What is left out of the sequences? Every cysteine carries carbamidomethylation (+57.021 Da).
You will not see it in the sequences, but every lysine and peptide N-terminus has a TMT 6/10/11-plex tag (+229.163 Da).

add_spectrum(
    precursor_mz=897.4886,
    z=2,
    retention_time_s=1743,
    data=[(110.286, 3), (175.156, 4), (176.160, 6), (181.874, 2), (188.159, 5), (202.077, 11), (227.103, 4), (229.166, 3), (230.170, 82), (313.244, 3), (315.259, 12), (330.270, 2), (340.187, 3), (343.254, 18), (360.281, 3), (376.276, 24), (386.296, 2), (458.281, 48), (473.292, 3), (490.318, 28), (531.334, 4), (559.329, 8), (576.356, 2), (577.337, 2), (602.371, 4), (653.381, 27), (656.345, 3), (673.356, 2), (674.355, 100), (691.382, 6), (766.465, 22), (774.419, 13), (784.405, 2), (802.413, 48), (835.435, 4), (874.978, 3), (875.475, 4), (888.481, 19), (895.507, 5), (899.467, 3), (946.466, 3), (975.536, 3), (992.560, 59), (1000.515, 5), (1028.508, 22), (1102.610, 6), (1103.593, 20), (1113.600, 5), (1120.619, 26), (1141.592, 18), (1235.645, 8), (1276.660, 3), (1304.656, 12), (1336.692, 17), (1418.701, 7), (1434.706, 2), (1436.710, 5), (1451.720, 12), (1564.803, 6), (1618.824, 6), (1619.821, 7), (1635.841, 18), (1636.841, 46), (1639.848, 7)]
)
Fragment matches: 376.276 is y1 | 490.318 is y2 | 653.381 is y3 | 766.465 is y4 | 895.507 is y5 | 992.560 is y6 | 1120.619 is y7 | 1235.645 is y8 | 1336.692 is y9 | 1451.720 is y10 | 343.254 is b1 | 458.281 is b2 | 559.329 is b3 | 674.355 is b4 | 802.413 is b5 | 899.467 is b6 | 1028.508 is b7 | 1141.592 is b8 | 1304.656 is b9 | 1418.701 is b10 | 473.292 is y2-NH3 | 975.536 is y6-NH3 | 1102.610 is y7-H2O | 1103.593 is y7-NH3 | 1434.706 is y10-NH3 | 656.345 is b4-H2O | 784.405 is b5-H2O | 315.259 is a1 | 531.334 is a3 | 774.419 is a5 | 1000.515 is a7 | 1113.600 is a8 | 1276.660 is a9 | 888.481 is parent-H2O(2+) | 227.103 is int(PE) | 340.187 is int(PEL) | 230.170 is whole tag
Leading candidate: LDTDQPELYNK
Certainty: 99%
PTMs: only the fixed ones | Formula: C74[13C]8H130N16[15N]2O26 | Calculated monoisotopic mass: 1792.9613 Da | Precursor error: +0.8 ppm | Explained intensity: 81% | Bonds covered: 10 of 10 | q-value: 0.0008 | Measured neutral mass: 1792.963 Da | Order not shown by the fragments: none

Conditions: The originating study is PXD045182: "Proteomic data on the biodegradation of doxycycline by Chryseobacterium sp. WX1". Source organism: Chryseobacterium sp. P567. Conditions of this sample: strain: WX1; material: cells; time: 24 h; medium: doxycycline degradation medium. The peptides come from proteins digested with trypsin. Acquisition: HCD on Orbitrap Exploris 480.